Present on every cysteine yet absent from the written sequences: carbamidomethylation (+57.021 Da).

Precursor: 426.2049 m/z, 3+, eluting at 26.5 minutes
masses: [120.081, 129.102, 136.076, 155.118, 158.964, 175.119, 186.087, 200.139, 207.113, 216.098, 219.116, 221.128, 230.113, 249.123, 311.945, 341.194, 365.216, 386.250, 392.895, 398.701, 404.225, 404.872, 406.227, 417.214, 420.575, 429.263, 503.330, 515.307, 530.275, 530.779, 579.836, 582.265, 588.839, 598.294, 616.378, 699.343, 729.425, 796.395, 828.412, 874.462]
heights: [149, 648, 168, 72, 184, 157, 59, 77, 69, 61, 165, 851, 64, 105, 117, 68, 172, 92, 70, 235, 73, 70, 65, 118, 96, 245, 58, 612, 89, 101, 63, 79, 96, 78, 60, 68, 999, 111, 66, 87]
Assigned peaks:
129.102 → y1-H2O
398.701 → y7++
136.076 → immonium Y
219.116 → a2
417.214 → b4-CH4SO
796.395 → y7
598.294 → y5
404.872 → precursor-CH4SO+++
341.194 → y3
699.343 → y6
Call: M(ox)VYAPTQEHGK
Conf.: 0.90
PTMs: oxidation on M1 | Calculated monoisotopic mass: 1275.5918 Da | Bonds covered: 4 of 10 | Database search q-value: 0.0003 | Order not shown by the fragments: M1-A4, Q7-E8, H9-K11

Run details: Protease for the digest: trypsin. MS used: Q Exactive HF.